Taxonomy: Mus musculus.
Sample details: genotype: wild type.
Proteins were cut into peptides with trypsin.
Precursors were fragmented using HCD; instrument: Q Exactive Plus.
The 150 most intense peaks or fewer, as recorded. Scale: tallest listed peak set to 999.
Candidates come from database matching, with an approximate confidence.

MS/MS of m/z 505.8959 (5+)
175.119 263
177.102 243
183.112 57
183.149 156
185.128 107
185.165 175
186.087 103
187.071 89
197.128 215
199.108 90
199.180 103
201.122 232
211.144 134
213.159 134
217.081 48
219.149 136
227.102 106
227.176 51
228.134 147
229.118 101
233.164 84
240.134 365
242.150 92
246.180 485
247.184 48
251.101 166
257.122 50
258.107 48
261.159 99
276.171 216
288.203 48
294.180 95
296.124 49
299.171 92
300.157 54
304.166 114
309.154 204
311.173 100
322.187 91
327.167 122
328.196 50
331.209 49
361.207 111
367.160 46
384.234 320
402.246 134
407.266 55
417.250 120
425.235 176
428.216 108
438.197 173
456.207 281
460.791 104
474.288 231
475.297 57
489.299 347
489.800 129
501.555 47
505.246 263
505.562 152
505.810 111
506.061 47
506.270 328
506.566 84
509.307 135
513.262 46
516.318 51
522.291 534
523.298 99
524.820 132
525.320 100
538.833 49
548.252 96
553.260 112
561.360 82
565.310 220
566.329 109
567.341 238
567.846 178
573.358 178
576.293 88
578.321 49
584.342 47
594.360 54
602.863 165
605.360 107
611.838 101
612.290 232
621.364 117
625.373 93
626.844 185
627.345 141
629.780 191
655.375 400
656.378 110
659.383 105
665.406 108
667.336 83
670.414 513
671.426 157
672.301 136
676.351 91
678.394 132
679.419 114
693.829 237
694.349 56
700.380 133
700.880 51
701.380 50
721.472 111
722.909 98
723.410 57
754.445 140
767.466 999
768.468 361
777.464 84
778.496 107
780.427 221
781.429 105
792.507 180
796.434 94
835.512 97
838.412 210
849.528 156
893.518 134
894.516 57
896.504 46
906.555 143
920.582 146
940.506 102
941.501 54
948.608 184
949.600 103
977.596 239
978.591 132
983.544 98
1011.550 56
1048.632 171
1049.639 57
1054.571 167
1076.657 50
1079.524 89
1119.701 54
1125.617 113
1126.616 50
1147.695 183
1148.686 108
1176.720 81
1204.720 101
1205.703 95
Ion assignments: y2+ at 246.18, y3+ at 361.21, y4+ at 474.29, y5+ at 573.36, y6+ at 670.41, y7+ at 767.47, y7++ at 384.23, y8+ at 896.50, y9+ at 983.54, y10+ at 1054.57, y11+ at 1125.62, y12++ at 611.84, b3+ at 228.13, b7+ at 625.37, b9+ at 835.51, b10+ at 948.61, b11+ at 1076.66, b11++ at 538.83, b12++ at 567.34, b13+ at 1204.72, b13++ at 602.86, y16-H2O++ at 780.43, y18-H2O++ at 893.52, a13+ at 1176.72, int. PAA at 240.13, int. GAL at 242.15, int. QGA at 257.12, int. PPV at 294.18, int. LQG at 299.17, int. PAAS at 327.17, int. PPVL at 407.27, int. PVLD at 425.24, int. PAASE at 456.21, int. PLLQG at 509.31, int. PPVLD at 522.29, int. PAASEP at 553.26, int. PPVLDV at 621.36, y2+ 13C at 247.18, int. PPVLD 13C at 523.30, b12++ 13C at 567.85, y7+ 13C at 768.47, y11+ 13C at 1126.62
Peptide: GVAGALRPLLQGAVPAASEPPVLDVK
Confidence: 0.99
Lower-ranked matches: none
Modifications: none
Elemental formula: C114H193N31O33
Mass error: +2.1 ppm
Intensity explained: 37%
Backbone bonds with an ion: 18 of 25
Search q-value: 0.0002
Protein match: Cytochrome b-c1 complex subunit Rieske, mitochondrial (Uqcrfs1, Q9CR68)
Order taken from the database: G1-A3, G4-R7, P8-L9, V25-K26